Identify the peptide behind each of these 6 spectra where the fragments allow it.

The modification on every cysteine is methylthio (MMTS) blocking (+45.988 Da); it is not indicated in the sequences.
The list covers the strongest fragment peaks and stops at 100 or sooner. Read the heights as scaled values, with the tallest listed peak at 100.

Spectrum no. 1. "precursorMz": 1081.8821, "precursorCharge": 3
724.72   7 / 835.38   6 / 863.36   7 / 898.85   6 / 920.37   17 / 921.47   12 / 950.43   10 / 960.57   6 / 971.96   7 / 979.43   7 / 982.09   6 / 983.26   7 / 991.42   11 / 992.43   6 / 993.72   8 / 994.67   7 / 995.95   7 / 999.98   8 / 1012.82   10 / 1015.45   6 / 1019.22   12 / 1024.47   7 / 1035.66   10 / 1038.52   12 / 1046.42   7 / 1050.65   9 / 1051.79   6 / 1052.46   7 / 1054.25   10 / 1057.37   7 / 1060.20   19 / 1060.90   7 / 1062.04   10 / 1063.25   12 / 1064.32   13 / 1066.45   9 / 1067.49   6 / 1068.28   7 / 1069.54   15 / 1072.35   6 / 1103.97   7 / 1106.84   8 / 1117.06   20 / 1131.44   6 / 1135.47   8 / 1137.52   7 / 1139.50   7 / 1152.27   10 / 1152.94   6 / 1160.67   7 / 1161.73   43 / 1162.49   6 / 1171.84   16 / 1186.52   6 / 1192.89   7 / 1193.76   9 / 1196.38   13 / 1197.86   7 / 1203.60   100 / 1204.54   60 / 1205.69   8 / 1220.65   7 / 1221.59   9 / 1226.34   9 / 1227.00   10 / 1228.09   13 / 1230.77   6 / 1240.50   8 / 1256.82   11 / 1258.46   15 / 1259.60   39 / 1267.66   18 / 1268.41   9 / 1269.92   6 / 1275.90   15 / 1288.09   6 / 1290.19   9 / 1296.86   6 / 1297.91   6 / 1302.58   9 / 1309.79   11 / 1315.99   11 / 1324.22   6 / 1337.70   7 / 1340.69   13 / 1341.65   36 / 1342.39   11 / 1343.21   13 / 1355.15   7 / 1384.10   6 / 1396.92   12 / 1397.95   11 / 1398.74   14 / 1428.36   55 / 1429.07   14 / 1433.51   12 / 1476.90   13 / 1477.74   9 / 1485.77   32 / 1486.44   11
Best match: no peptide assigned

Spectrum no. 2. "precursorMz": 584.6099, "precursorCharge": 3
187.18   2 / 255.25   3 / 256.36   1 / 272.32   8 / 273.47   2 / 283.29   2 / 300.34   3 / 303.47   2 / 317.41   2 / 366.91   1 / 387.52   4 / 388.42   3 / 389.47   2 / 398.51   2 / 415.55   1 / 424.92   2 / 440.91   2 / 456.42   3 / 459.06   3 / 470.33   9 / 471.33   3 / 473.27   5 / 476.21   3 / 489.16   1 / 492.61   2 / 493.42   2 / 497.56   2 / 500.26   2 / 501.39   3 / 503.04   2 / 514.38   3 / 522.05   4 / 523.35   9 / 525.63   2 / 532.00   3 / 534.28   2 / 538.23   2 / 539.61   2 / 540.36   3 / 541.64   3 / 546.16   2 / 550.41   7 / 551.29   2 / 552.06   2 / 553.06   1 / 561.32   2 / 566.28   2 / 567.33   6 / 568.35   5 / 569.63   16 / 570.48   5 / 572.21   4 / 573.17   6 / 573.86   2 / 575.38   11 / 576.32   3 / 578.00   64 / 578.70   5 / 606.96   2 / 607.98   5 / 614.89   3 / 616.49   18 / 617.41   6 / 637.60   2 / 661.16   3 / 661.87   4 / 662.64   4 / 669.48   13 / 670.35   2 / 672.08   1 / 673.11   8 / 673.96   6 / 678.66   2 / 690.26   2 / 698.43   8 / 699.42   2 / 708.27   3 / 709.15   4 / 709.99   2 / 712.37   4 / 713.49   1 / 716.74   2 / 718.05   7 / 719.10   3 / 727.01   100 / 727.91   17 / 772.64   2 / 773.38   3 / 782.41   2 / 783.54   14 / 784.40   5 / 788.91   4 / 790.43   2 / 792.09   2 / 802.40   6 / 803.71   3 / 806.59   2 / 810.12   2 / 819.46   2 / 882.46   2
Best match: WLDYEEQLENEKR
Estimated confidence: more likely than not
Ion assignments:
* 523.35 = y8++
* 669.48 = y10++
* 727.01 = y11++
* 783.54 = y12++

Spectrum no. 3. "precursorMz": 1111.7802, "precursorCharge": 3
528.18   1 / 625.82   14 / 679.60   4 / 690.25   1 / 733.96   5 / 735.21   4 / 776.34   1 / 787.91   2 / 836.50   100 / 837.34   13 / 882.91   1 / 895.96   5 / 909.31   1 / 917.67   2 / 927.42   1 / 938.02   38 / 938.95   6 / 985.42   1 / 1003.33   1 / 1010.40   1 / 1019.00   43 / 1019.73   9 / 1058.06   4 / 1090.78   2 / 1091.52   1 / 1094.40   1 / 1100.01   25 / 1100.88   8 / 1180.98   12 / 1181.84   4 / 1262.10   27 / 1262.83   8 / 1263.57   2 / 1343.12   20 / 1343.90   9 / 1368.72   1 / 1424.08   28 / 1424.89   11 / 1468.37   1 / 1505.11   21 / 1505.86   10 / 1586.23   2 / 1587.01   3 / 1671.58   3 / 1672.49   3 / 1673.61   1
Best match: no confident match

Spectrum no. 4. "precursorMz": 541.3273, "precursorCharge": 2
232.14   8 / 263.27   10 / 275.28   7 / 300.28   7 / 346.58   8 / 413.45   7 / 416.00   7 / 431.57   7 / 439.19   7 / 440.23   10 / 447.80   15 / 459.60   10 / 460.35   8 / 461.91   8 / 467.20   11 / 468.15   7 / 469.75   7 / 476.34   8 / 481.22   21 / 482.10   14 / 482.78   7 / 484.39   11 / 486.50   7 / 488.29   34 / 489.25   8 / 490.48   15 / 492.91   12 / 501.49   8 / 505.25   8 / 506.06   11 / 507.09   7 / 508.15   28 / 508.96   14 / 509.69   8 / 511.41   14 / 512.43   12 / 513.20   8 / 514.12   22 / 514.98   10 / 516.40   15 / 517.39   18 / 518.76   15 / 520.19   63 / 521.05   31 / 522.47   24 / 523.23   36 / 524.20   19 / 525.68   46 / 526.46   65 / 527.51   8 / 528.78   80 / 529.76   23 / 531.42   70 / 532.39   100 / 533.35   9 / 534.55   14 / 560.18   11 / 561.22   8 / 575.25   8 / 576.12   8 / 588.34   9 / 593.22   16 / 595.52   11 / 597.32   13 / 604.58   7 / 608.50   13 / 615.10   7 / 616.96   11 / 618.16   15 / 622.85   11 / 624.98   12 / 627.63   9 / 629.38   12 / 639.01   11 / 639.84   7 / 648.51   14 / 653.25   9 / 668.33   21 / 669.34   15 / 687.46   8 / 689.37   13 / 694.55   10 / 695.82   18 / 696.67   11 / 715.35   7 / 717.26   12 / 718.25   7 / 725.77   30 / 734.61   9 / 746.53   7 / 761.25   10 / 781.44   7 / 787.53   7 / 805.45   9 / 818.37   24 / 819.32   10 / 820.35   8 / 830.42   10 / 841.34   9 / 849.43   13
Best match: not identified

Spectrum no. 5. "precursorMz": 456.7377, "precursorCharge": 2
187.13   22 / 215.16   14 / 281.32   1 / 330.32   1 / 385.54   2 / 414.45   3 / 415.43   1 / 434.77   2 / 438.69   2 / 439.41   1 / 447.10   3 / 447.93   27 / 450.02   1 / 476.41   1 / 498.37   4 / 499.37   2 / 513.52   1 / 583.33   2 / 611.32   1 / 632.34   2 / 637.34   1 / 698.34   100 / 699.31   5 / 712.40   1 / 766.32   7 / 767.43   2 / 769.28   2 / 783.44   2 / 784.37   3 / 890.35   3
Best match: TISDYVSK
Estimated confidence: about even
Ion assignments:
* 187.13 = a2
* 215.16 = b2
* 447.93 = prec-H2O++
* 698.34 = y6
* 699.31 = y6 13C
* 766.32 = b7
* 767.43 = b7 13C

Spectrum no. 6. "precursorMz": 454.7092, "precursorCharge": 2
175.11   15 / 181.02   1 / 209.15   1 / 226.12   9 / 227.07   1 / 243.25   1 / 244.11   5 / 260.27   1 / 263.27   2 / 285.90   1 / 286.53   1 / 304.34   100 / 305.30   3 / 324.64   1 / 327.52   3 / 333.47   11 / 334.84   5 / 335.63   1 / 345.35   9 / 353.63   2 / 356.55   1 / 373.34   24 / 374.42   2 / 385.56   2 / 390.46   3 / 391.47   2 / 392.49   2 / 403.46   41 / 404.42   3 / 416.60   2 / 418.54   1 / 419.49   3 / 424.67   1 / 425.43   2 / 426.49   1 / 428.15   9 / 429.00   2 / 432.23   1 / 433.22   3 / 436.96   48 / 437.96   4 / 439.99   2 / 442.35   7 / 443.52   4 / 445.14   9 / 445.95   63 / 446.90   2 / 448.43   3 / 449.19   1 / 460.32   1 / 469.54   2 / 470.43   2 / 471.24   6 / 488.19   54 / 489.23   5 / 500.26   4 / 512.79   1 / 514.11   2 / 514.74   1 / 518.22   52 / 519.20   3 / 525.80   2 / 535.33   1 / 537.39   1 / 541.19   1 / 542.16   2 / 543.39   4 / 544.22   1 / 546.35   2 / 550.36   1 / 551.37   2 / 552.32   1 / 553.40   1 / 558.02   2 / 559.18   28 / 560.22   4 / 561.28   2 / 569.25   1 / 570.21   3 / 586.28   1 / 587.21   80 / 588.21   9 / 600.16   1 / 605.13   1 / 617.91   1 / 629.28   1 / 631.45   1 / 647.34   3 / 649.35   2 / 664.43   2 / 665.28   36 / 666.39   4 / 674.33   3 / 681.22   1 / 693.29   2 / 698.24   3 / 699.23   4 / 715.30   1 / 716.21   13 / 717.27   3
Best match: ENFDVER
Estimated confidence: highly likely
Mods: none
Calculated monoisotopic mass: 907.4036 Da
Mass error: +0.3 ppm
Ion assignments:
* 175.11 = y1
* 226.12 = b2-H2O
* 244.11 = b2
* 304.34 = y2
* 333.47 = y5++
* 445.95 = prec-H2O++
* 488.19 = b4-H2O
* 500.26 = y4-H2O
* 518.22 = y4
* 519.20 = y4 13C
* 587.21 = b5-H2O
* 647.34 = y5-H2O
* 665.28 = y5
* 666.39 = y5 13C
* 716.21 = b6-H2O

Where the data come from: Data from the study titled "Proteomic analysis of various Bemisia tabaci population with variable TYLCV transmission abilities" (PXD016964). The biological material was derived from Bemisia tabaci. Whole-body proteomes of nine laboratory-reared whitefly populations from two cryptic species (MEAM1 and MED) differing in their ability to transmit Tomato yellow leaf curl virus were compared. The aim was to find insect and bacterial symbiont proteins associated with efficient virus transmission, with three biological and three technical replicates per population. Adults ground in liquid nitrogen, TCA-acetone precipitation, urea solubilisation, DTT reduction, MMTS blocking, trypsin digestion, SPE desalting; nanoLC C18 on LTQ Orbitrap Velos, top-10 DDA, triplicate injections with blanks. The sample: material: whole adult insects; medium: cotton seedlings. Cleavage enzyme: trypsin. Instrument for these spectra: LTQ Orbitrap Velos. Fragment masses are of low resolution, good to about 0.5 m/z.